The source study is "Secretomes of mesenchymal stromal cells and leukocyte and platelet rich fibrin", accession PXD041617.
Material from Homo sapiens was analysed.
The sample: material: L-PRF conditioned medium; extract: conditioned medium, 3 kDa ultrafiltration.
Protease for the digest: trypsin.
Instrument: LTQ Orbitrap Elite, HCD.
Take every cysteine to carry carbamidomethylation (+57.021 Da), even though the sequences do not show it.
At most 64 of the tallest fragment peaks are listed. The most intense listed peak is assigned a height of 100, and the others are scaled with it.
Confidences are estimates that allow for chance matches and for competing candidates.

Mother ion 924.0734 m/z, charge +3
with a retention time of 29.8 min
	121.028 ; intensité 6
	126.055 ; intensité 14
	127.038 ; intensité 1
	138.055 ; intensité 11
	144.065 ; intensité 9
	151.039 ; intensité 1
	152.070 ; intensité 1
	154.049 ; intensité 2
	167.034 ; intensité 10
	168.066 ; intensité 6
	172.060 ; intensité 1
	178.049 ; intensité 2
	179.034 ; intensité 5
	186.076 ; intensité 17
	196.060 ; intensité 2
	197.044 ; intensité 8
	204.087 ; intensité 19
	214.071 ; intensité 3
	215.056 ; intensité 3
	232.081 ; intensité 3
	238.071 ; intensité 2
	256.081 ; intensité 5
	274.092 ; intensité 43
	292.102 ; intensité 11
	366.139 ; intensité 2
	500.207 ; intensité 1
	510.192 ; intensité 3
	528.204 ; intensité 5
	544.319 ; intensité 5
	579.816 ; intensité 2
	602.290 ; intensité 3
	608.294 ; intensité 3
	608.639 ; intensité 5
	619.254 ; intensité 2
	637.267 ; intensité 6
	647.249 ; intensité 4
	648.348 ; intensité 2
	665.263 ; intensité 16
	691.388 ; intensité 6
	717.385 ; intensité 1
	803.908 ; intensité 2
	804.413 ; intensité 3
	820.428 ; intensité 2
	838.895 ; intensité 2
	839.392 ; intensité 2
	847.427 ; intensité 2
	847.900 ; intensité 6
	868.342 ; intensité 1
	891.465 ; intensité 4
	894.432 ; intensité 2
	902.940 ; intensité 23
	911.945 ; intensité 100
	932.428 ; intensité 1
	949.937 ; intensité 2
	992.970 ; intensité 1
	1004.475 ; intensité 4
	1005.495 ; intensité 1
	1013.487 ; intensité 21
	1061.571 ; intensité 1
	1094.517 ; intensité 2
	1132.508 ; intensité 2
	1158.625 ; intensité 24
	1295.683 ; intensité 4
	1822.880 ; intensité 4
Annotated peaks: 544.32 [y5], 691.39 [y6 +F], 820.43 [y7 +E], 891.47 [y8 +A], 1061.57 [y10 +GI], 1158.63 [y11 +P], 579.82 [y11^2], 1295.68 [y12 +H], 648.35 [y12^2], 803.91 [y15^2 +SSH], 847.43 [y16^2 +S], 528.20 [b5], 665.26 [b6 +H], 932.43 [b9 +PGI], 1132.51 [b11 +AE], 838.90 [b16^2], 510.19 [b5-18], 647.25 [b6-18], 500.21 [a5], 637.27 [a6], 138.06 [HexNAc fragment oxonium], 144.07 [HexNAc fragment oxonium], 168.07 [HexNAc-2H2O oxonium], 186.08 [HexNAc-H2O oxonium], 204.09 [HexNAc oxonium], 274.09 [NeuAc-H2O oxonium], 292.10 [NeuAc oxonium], 366.14 [HexHexNAc oxonium], 608.29 [Y0^3], 911.95 [Y0^2], 1013.49 [Y1^2], 1822.88 [Y0], 804.41 [y15^2 M+1], 839.39 [b16^2 M+1]
Peptide matches:
1. ESSSHHPGIAEFPSRGK + O-linked sugar of composition HexNAc1Hex1NeuAc2 (+947.323 Da) (site open) (fairly confident)